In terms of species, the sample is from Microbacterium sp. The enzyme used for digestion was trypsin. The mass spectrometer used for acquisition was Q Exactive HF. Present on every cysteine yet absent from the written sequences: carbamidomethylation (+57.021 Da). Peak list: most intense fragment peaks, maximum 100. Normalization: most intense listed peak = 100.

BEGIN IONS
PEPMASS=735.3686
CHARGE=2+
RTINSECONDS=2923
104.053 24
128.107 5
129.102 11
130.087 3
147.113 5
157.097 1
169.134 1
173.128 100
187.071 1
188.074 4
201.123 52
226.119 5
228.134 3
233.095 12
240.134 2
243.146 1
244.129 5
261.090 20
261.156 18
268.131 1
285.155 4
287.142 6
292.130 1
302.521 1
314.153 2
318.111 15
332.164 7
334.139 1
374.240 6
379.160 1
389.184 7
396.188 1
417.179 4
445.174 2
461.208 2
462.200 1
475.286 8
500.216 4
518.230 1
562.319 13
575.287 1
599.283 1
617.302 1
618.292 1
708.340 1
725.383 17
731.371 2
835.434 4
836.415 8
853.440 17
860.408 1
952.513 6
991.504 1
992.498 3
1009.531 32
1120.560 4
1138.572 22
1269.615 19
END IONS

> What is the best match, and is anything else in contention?
  SIMEGVQYSTINK, probability 99%

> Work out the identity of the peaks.
104.053 is imm. M, 129.102 is y1-H2O, 130.087 is y1-NH3, 147.113 is y1, 157.097 is internal-GV, 173.128 is a2, 187.071 is internal-EG, 201.123 is b2, 228.134 is internal-VQ, 233.095 is internal-ME-CO, 243.146 is y2-H2O, 244.129 is y2-NH3, 261.090 is internal-ME, 261.156 is y2, 285.155 is internal-GVQ, 292.130 is internal-QY, 314.153 is b3-H2O, 318.111 is internal-MEG, 332.164 is b3, 374.240 is y3, 379.160 is internal-QYS, 417.179 is internal-MEGV, 461.208 is b4, 475.286 is y4, 500.216 is b5-H2O, 518.230 is b5, 562.319 is y5, 599.283 is b6-H2O, 617.302 is b6, 725.383 is y6, 835.434 is y7-H2O, 836.415 is y7-NH3, 853.440 is y7, 952.513 is y8, 992.498 is y9-NH3, 1009.531 is y9, 1120.560 is y10-H2O, 1138.572 is y10, 1269.615 is y11

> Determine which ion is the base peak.
mz=173.128; ion=a2; description=the first 2 residues (SI), charge 1+, minus CO

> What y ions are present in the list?
y1, y2, y3, y4, y5, y6, y7, y8, y9, y10 and y11.

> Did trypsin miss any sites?
Zero missed sites.

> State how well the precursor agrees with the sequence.
-0.4 ppm, based on a calculated m/z of 735.3689.